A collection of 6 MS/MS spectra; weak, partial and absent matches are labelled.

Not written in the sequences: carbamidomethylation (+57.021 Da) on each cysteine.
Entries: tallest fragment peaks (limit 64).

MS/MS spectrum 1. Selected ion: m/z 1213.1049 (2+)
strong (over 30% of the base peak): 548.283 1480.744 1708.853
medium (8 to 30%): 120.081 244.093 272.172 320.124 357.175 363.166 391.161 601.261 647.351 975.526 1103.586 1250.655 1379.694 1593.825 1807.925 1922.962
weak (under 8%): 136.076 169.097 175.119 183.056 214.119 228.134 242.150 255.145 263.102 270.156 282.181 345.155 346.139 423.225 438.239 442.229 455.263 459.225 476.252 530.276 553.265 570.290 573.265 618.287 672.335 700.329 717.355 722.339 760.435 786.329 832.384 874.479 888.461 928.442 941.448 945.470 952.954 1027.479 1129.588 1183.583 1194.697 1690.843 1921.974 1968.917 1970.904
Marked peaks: 175.119 -> y1 +R, 272.172 -> y2 +P, 548.283 -> y4 +P(+15.99)Y, 647.351 -> y5 +V, 760.435 -> y6 +L, 874.479 -> y7 +N, 975.526 -> y8 +T, 1103.586 -> y9 +Q, 1250.655 -> y10 +F, 1379.694 -> y11 +E, 1480.744 -> y12 +T, 1593.825 -> y13 +L, 1708.853 -> y14 +D, 1807.925 -> y15 +V, 1921.974 -> y16 +N, 263.102 -> b2 +FD, 320.124 -> b3 +G, 391.161 -> b4 +A, 618.287 -> b6 +LN, 717.355 -> b7 +V, 832.384 -> b8 +D, 945.470 -> b9 +L, 255.145 -> y2-NH3, 530.276 -> y4-H2O, 1690.843 -> y14-H2O, 601.261 -> b6-NH3, 700.329 -> b7-NH3, 928.442 -> b9-NH3, 363.166 -> a4, 214.119 -> int(NV), 228.134 -> int(LN), 242.150 -> int(GAL), 244.093 -> int(DGA), 357.175 -> int(DGAL), 442.229 -> int(LNVD), 120.081 -> immonium F, 136.076 -> immonium Y, 1922.962 -> y16 13C
Match: FDGALNVDLTEFQTNLVP(+15.99)YPR [moderate, 75%]

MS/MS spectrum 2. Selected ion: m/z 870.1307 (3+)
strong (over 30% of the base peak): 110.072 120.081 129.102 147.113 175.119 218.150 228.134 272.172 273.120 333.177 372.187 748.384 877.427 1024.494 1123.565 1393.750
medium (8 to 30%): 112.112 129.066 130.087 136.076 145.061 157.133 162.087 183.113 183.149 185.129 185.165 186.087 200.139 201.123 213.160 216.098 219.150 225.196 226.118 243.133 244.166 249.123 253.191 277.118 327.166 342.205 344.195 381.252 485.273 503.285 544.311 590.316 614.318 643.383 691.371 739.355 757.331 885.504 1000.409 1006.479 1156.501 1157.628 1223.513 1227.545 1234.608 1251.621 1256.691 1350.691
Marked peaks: 147.113 -> y1 +K, 218.150 -> y2 +A, 333.177 -> y3 +D, 503.285 -> y5 +GI, 590.316 -> y6 +S, 748.384 -> y8 +GT, 877.427 -> y9 +E, 1024.494 -> y10 +F, 1123.565 -> y11 +V, 1251.621 -> y12 +Q, 1350.691 -> y13 +V, 145.061 -> b2 +SG, 273.120 -> b3 +Q, 372.187 -> b4 +V, 485.273 -> b5 +L, 614.318 -> b6 +E, 1256.691 -> b13, 129.102 -> y1-H2O, 130.087 -> y1-NH3, 200.139 -> y2-H2O, 201.123 -> y2-NH3, 1006.479 -> y10-H2O, 344.195 -> a4, 185.165 -> int(VL-CO), 186.087 -> int(GQ), 213.160 -> int(VL), 228.134 -> int(QV), 243.133 -> int(LE), 249.123 -> int(FE-CO), 277.118 -> int(FE), 342.205 -> int(VLE), 120.081 -> immonium F
Match: SGQVLEVSGTKAVVQVFEGTSGIDAK picked at isotope +2 [very strong, 99%]
Modified residues: none
Share of listed intensity explained: 63%

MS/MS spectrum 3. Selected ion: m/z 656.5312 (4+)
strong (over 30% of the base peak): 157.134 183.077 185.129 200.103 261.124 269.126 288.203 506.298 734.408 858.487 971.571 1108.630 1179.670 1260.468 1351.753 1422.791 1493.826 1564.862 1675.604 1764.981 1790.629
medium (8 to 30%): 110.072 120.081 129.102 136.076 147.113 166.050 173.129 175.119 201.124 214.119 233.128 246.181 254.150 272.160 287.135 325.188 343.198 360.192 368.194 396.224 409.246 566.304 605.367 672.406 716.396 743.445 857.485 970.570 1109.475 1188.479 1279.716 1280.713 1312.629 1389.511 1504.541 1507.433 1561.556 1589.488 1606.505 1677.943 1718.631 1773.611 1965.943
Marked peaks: 147.113 -> y1 +K, 246.181 -> y2 +V, 409.246 -> y3 +Y, 506.298 -> y4 +P, 605.367 -> y5 +V, 734.408 -> y6 +E, 185.129 -> b2 +AL, 1260.468 -> b10, 1389.511 -> b11 +E, 1504.541 -> b12 +D, 1561.556 -> b13 +G, 1675.604 -> b14 +N, 1790.629 -> b15 +D, 129.102 -> y1-H2O, 716.396 -> y6-H2O, 1773.611 -> b15-NH3, 157.134 -> a2, 360.192 -> int(VPY), 120.081 -> immonium F, 136.076 -> immonium Y
Match: ALVFELCCNDEDGNDVEVPYVK plus a calcium ion in place of two protons (+37.947 Da), site not determined [strong, 90%]

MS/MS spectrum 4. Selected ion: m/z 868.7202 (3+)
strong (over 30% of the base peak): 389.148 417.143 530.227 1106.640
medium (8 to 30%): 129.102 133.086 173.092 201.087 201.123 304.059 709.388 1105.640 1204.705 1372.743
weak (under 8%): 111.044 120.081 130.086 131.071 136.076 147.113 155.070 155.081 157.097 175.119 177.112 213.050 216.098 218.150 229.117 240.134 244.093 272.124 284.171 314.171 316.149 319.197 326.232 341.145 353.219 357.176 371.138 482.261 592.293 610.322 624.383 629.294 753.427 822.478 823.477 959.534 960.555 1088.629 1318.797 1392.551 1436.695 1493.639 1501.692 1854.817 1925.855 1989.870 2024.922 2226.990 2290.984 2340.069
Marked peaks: 147.113 -> y1 +K, 218.150 -> y2 +A, 319.197 -> y3 +T, 592.293 -> y6 +SGE, 1392.551 -> y13, 1989.870 -> y19, 2290.984 -> y22 +SDV, 201.087 -> b2 +AE, 314.171 -> b3 +I, 1493.639 -> b15, 129.102 -> y1-H2O, 130.086 -> y1-NH3, 201.123 -> y2-NH3, 1854.817 -> y18-CH4SO, 1925.855 -> y19-CH4SO, 2024.922 -> y20-CH4SO, 2226.990 -> y22-CH4SO, 2340.069 -> y23-CH4SO, 173.092 -> a2
Match: AEISDVANAILDGADCVM(+15.99)LSGETAK with a calcium ion in place of two protons (+37.947 Da) (unlocalised) [weak, 40%]

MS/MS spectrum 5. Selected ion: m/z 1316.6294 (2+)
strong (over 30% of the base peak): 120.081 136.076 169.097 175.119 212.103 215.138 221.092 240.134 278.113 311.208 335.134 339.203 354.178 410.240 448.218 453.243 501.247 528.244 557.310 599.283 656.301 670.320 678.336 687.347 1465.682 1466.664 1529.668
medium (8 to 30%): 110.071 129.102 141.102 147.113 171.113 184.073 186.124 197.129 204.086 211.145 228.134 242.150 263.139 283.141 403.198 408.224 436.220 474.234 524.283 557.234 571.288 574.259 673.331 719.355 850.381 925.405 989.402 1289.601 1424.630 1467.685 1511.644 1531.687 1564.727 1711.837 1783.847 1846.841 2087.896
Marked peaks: 989.402 -> y9, 1529.668 -> y14, 1846.841 -> y17 +AFV, 171.113 -> b2 +IG, 448.218 -> b4 +YN, 687.347 -> b7 +PAA, 925.405 -> y9-CH4SO, 528.244 -> b5-NH3, 599.283 -> b6-NH3, 670.320 -> b7-NH3, 240.134 -> int(PAA), 242.150 -> int(AAV), 283.141 -> int(NPA), 335.134 -> int(GYN), 339.203 -> int(PAAV), 354.178 -> int(NPAA), 410.240 -> int(PAAVA), 557.310 -> int(PAAVAF), 678.336 -> int(PISGWH), 110.071 -> immonium H, 120.081 -> immonium F, 136.076 -> immonium Y
Match: IGYNPAAVAFVPISGWHGDNM(+15.99)LEAS [strong, 85%]
Modified residues: oxidation on M21
Share of listed intensity explained: 48%
Cleavage: one end was not made by the enzyme

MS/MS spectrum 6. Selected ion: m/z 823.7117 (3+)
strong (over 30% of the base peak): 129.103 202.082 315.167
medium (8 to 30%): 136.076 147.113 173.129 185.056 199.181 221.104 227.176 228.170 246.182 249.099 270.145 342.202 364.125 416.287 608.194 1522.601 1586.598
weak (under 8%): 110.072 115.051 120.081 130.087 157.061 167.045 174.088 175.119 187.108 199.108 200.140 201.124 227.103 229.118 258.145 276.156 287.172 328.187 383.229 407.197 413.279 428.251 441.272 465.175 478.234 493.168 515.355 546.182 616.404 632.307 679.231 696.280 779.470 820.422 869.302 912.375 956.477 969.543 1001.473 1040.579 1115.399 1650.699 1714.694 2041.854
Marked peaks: 147.113 -> y1 +K, 276.156 -> y2 +E, 407.197 -> y3 +M, 478.234 -> y4 +A, 912.375 -> y8, 1586.598 -> y13, 1714.694 -> y14 +K, 202.082 -> b2 +SN, 315.167 -> b3 +I, 428.251 -> b4 +I, 129.103 -> y1-H2O, 130.087 -> y1-NH3, 258.145 -> y2-H2O, 632.307 -> y6-CH4SO, 1522.601 -> y13-CH4SO, 1650.699 -> y14-CH4SO, 185.056 -> b2-NH3, 174.088 -> a2, 287.172 -> a3, 328.187 -> int(LDV), 342.202 -> int(ILD), 441.272 -> int(ILDV), 546.182 -> int(PW(+31.99)DD)
Match: SNIILDVKPW(+31.99)DDETDM(+15.99)AAMEK [moderate, 80%]

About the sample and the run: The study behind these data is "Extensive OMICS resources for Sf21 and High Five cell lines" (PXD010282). Species listed for the study: Spodoptera frugiperda and Trichoplusia ni. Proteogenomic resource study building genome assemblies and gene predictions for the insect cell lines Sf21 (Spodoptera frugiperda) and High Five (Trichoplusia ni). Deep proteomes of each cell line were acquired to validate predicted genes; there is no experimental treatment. Cleaved with trypsin. Peaks come from MaxQuant's processed lists, in which most multiply charged fragments are given as 1+.